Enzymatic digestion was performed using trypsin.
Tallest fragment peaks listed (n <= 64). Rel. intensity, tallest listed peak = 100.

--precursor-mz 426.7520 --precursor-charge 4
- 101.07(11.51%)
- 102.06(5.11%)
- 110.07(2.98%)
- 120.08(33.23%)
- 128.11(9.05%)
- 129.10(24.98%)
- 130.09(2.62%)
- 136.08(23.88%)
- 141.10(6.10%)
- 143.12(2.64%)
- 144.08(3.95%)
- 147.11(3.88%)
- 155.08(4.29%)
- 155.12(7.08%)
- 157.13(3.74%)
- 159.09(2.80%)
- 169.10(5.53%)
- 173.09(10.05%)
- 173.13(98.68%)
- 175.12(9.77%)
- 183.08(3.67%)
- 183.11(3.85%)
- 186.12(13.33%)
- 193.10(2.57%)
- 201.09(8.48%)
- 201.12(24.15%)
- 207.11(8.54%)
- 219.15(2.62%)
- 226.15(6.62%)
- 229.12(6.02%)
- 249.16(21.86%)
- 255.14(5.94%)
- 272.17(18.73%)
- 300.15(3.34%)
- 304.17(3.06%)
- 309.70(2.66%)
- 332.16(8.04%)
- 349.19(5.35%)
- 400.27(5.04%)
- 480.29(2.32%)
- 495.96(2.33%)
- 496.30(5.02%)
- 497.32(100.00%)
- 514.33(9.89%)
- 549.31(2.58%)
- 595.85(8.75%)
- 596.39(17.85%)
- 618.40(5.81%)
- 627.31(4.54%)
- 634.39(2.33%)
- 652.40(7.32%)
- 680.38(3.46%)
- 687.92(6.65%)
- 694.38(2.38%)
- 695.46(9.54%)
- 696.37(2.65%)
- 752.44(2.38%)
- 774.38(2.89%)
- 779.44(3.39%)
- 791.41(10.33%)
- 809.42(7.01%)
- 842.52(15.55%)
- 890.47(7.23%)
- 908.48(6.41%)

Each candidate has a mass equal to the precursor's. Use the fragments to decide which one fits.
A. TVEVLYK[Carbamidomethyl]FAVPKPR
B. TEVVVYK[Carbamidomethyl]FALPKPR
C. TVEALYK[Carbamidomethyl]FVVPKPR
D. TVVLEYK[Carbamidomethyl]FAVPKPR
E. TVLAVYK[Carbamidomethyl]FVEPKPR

C, TVEALYK[Carbamidomethyl]FVVPKPR. The b and y ions that match come to 9 for A, 6 for B, 14 for C, 8 for D and 7 for E.

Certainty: fairly confident
Assignments:
497.32	y4
173.13	a2
120.08	F immonium
201.12	b2
136.08	Y immonium
249.16	y4^2
272.17	y2
596.39	y5
842.52	y7
173.09	EA-CO internal
514.33	y8^2
175.12	y1
695.46	y6
595.85	y9^2
201.09	EA internal
652.40	y10^2
687.92	y11^2
226.15	PK internal
229.12	VE internal
255.14	y2-NH3
349.19	YK[Carbamidomethyl] internal
102.06	E immonium
400.27	y3
183.11	b2-H2O
183.08	EA-H2O internal
300.15	VEA internal
752.44	y12^2
480.29	y4-NH3